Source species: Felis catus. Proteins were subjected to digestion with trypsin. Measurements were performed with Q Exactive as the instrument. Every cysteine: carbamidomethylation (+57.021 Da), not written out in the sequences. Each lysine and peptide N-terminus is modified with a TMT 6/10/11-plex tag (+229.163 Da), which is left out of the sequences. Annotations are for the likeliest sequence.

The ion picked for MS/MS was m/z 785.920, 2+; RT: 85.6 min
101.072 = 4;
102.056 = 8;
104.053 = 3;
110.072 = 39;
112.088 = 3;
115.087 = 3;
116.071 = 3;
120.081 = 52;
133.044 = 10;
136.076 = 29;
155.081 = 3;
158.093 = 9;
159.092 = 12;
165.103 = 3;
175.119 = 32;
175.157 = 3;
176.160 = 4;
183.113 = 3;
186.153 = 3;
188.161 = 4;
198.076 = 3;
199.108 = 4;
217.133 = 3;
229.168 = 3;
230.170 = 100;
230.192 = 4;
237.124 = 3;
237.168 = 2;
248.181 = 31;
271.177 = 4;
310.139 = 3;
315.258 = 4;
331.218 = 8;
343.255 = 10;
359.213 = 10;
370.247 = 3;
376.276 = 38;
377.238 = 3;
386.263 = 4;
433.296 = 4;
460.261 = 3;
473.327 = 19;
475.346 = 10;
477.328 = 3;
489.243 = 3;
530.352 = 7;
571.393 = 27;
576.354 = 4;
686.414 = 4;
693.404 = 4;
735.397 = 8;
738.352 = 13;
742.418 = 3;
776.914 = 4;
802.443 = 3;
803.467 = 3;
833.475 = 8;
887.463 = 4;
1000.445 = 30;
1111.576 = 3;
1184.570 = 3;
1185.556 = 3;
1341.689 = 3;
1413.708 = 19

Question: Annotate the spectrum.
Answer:
y1	175.119
y5	571.393
y6	686.414
y9	1111.576
b1	359.213
b2	460.261
b4	738.352
b6	1000.445
b8	1184.570
y1-NH3	158.093
y2-NH3	271.177
y3-NH3	370.247
a1	331.218
p-H2O²⁺	776.914
Imm-E	102.056
Imm-R-NH3	112.088
Imm-F	120.081
Imm-Y	136.076
cleaved tag	230.170

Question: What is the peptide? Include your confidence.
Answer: ETYDFDIAVIR
Probability: 99%